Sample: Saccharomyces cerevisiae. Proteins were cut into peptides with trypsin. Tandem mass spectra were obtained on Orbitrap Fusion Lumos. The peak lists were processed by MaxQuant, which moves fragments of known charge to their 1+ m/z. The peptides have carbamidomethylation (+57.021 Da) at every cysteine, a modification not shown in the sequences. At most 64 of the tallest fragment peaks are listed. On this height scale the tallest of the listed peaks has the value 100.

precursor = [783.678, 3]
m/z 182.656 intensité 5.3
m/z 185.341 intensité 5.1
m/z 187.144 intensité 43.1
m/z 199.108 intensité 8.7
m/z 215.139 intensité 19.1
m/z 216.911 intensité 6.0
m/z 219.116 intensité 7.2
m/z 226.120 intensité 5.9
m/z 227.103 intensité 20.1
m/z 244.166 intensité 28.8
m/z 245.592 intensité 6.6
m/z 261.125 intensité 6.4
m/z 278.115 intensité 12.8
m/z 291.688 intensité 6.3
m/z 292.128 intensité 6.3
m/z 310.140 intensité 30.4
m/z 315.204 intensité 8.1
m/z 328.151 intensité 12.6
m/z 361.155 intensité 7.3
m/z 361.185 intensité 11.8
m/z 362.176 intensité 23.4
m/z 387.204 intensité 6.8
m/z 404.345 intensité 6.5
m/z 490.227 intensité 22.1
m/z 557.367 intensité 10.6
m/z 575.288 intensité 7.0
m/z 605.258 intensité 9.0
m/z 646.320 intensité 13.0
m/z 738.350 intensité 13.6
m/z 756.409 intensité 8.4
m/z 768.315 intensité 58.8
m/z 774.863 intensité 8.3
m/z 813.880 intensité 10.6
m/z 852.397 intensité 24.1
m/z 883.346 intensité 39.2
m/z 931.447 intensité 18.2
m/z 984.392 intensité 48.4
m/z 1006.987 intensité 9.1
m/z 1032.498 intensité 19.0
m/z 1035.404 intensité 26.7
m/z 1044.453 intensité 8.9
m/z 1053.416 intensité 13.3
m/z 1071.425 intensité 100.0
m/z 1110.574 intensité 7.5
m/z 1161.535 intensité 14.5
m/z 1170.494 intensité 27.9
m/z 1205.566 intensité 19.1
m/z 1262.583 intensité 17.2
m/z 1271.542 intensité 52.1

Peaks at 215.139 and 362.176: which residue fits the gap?
A gap of 147.037 fits methionine (M) with oxidation, residue mass 147.035.

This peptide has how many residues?
Length: 20 residues.

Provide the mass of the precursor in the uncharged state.
2348.012 Da; that is (m/z − 1.00728) times 3.

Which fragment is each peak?
y3 +ADR at 361.185, y4 +E at 490.227, y5 +D at 605.258, y6 +Y at 768.315, y7 +D at 883.346, y8 +T at 984.392, y9 +S at 1071.425, y10 +V at 1170.494, y11 +T at 1271.542, b2 +TI at 215.139, b3 +M(ox) at 362.176, b5 +VN at 575.288, b6 +Y at 738.350, b7 +N at 852.397, y9-H2O at 1053.416, b10-H2O at 1161.535, a2 at 187.144, int PE-CO at 199.108, int PE at 227.103, int IM(ox) at 261.125, int NY at 278.115, int PET-H2O at 310.140, int PET at 328.151, int M(ox)VN at 361.155

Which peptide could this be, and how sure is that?
TIM(ox)VNYNPETVSTDYDEADR
Posterior probability: 0.99

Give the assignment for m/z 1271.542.
That peak, m/z 1271.542, is y11: the last 11 residues (TVSTDYDEADR), charge 1+.